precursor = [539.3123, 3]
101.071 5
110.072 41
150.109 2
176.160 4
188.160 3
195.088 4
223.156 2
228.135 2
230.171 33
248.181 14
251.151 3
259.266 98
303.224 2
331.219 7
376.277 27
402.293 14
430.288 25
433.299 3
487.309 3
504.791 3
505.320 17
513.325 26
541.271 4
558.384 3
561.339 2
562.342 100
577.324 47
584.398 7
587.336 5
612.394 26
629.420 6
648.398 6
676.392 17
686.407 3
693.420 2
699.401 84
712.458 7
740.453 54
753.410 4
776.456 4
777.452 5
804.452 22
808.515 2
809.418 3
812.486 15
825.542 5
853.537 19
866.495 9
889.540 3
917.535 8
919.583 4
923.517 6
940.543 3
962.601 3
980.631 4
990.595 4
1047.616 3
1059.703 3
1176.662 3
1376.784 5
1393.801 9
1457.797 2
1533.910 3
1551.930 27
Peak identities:
376.277 → y1
505.320 → y2
562.342 → y3
699.401 → y4
812.486 → y5
940.543 → y6
331.219 → b1
430.288 → b2
577.324 → b3
676.392 → b4
804.452 → b5
917.535 → b6
487.309 → y2-H2O
923.517 → y6-NH3
513.325 → b3-CH4SO
612.394 → b4-CH4SO
740.453 → b5-CH4SO
853.537 → b6-CH4SO
990.595 → b7-CH4SO
1047.616 → b8-CH4SO
1176.662 → b9-CH4SO
303.224 → a1
402.293 → a2
648.398 → a4
776.456 → a5
889.540 → a6
195.088 → internal-HG
223.156 → internal-LH-CO
228.135 → internal-VQ
251.151 → internal-LH
101.071 → Imm-Q
110.072 → Imm-H
230.171 → cleaved tag
Sequences that fit:
#1 [+229.1629]-TVM[+15.9949]VQLHGEK[+229.1629]	confident, 99%
Mods: a TMT 6/10/11-plex tag on the N-terminus, oxidation on M3 and a TMT 6/10/11-plex tag on K10 | Molecular formula: C65[13C]8H124N16[15N]2O20S | Precursor mass error: -1.1 ppm | Share of listed intensity explained: 71% | Backbone bonds with an ion: 9 of 9 | Taxon: Bacillus subtilis | Measured neutral mass: 1614.915 Da | Residues whose order the peaks leave open: none

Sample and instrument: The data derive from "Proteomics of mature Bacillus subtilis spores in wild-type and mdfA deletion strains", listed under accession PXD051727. Source organism: Bacillus subtilis PY79. Protease: trypsin. Spectra from Orbitrap Fusion.